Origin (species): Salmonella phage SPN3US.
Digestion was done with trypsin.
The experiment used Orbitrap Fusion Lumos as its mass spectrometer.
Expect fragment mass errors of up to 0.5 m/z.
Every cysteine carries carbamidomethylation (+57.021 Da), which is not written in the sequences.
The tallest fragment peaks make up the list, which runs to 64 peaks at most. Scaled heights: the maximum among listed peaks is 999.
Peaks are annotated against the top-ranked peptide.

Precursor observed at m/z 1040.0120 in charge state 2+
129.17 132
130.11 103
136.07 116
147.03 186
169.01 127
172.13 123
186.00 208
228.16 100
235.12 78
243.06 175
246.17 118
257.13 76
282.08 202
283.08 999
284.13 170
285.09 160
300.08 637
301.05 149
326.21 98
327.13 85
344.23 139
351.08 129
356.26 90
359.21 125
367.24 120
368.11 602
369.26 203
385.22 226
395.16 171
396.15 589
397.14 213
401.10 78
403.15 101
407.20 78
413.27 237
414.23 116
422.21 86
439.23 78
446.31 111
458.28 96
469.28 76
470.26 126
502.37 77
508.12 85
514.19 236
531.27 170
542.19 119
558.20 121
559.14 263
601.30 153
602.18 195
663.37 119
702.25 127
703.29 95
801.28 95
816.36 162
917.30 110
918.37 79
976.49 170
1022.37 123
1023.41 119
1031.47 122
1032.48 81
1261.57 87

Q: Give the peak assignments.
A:
mz,ion
147.03,y(1) +K
246.17,y(2) +V
359.21,y(3) +L
601.30,y(5) +NQ
702.25,y(6) +T
816.36,y(7) +N
917.30,y(8) +T
1031.47,y(9) +N
186.00,b(2) +QG
300.08,b(3) +N
413.27,b(4) +L
228.16,y(2)-H2O
469.28,y(4)-H2O
470.26,y(4)-NH3
169.01,b(2)-NH3
282.08,b(3)-H2O
283.08,b(3)-NH3
395.16,b(4)-H2O
396.15,b(4)-NH3
558.20,b(5)-H2O
559.14,b(5)-NH3
801.28,b(8)-H2O
385.22,a(4)
136.07,imm. Y
397.14,b(4)-NH3 M+1
918.37,y(8) M+1
1032.48,y(9) M+1

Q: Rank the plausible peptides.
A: QGNLYAGDTQNTNTNQLVK
Match confidence: confident

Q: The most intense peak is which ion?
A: At m/z 283.08 the ion is b(3)-NH3, which denotes the first 3 residues (QGN), charge 1+ after loss of ammonia.

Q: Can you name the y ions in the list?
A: y1, y2, y3, y5, y6, y7, y8 and y9.

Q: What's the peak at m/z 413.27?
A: m/z 413.27: b(4), the first 4 residues (QGNL), charge 1+.

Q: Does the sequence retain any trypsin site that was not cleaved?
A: None.